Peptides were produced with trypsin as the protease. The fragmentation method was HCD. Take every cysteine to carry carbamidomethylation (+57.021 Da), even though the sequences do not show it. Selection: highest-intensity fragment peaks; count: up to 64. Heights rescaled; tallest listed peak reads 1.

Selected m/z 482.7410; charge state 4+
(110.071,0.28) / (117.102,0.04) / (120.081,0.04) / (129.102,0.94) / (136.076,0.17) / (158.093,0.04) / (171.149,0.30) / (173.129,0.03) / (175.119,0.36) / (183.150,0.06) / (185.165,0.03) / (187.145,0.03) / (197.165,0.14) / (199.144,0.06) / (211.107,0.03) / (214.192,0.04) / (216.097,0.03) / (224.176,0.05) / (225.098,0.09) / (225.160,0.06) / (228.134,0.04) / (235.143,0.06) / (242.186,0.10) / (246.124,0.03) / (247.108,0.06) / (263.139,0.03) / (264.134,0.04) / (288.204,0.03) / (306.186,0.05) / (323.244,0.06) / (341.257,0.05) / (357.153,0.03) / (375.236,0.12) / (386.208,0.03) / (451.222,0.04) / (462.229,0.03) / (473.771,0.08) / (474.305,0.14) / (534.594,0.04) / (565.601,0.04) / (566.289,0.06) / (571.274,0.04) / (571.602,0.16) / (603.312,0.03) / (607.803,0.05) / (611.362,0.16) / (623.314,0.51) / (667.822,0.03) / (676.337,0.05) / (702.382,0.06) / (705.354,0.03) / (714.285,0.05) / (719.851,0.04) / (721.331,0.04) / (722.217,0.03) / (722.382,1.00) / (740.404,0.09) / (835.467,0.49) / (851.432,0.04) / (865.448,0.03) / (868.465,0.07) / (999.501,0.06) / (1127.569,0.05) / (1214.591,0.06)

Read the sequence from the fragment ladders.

The neutral mass calculated from the precursor m/z 482.7410 and charge 4+ is 1926.935 Da.

y series, read from the C-terminus, beginning at water plus a proton (19.018):
y1 175.119: +156.101 = R
y2 288.204: +113.085 = L/I
y3 375.236: +87.032 = S
y4 474.305: +99.069 = V
y5 611.362: +137.057 = H
y6 740.404: +129.042 = E
y7 868.465: +128.061 = Q
y8 999.501: +131.036 = M
y9 1127.569: +128.068 = Q
y10 1214.591: +87.022 = S
Interval from the last y ion to the full peptide (MH+): 713.35 = a gap, left open

So far the sequence reads (713.35 Da)SQMQEHVSLR, with masses in place of the unread parts. Any L could be I.

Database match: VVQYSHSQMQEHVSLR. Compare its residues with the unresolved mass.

713.35 Da is VVQYSH, whose residues add up to 713.350.
Whole peptide: calculated 1926.937 Da, measured 1926.935.

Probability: 99%
Identified fragments: 110.071 is imm(H); 136.076 is imm(Y); 158.093 is y1-NH3; 171.149 is a2; 175.119 is y1; 199.144 is b2; 216.097 is int. SQ; 225.098 is int. SH; 228.134 is int. VQ; 288.204 is y2; 306.186 is y5 2+; 375.236 is y3; 451.222 is y11 3+; 474.305 is y4; 534.594 is y13 3+; 607.803 is y10 2+; 611.362 is y5; 667.822 is y11-NH3 2+; 676.337 is y11 2+; 719.851 is y12 2+; 722.382 is y6-H2O; 740.404 is y6; 851.432 is y7-NH3; 868.465 is y7; 999.501 is y8; 1127.569 is y9; 1214.591 is y10